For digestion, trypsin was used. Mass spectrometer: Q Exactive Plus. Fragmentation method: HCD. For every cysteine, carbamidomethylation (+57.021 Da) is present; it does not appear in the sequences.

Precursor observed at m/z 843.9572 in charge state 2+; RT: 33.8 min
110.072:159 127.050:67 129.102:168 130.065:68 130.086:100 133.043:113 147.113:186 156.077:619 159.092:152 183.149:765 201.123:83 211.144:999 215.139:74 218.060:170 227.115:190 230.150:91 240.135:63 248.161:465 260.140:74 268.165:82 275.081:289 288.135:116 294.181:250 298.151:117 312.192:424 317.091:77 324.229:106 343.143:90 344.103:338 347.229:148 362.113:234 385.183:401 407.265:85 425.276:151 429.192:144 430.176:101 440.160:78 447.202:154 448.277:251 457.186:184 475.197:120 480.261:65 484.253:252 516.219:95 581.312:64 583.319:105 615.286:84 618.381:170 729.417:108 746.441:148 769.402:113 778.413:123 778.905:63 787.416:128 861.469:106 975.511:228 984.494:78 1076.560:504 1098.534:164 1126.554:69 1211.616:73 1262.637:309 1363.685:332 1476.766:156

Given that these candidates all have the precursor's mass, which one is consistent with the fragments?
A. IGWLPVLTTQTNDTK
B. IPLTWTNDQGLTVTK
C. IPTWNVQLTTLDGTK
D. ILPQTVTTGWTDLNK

Option B: IPLTWTNDQGLTVTK.

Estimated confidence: 99%
Peak annotations: y1 (147.113); y2 (248.161); y3 (347.229); y4 (448.277); y6 (618.381); y7 (746.441); y8 (861.469); y9 (975.511); y10 (1076.560); y11 (1262.637); y12 (1363.685); y13 (1476.766); y14(2+) (787.416); b2 (211.144); b3 (324.229); b4 (425.276); b10 (1126.554); y1-H2O (129.102); y1-NH3 (130.086); y2-H2O (230.150); y7-NH3 (729.417); y14-H2O(2+) (778.413); y14-NH3(2+) (778.905); b4-H2O (407.265); a2 (183.149); int. TV (201.123); int. LT (215.139); int. TW-CO (260.140); int. TW (288.135); int. PLT-H2O (294.181); int. PLT (312.192); imm. W (159.092)